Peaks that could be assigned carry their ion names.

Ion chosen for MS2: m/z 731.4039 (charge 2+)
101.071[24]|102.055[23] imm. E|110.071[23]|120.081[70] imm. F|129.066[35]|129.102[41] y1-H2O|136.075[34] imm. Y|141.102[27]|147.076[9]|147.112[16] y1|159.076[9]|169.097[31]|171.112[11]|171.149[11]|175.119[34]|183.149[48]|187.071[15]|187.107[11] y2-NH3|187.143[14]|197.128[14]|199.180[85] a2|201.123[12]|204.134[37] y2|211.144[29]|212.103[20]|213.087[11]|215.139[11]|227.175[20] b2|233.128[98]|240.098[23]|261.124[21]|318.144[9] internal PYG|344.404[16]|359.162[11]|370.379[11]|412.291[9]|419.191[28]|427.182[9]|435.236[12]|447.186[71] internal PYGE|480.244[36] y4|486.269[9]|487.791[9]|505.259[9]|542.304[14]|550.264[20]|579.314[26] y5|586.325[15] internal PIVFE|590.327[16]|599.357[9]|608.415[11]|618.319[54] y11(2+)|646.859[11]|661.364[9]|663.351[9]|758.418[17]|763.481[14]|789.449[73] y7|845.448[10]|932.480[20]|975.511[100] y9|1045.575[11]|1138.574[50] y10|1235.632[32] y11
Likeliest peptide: LLPYGEPIVFEGK (99%)
Theoretical neutral mass: 1460.7915 Da
Error: +1.2 ppm
Protein match: DNA polymerase (2, P03680)
Position in protein: 262-274

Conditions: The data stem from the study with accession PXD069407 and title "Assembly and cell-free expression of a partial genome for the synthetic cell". Peptides were generated by digestion with trypsin. MS instrument: Q Exactive.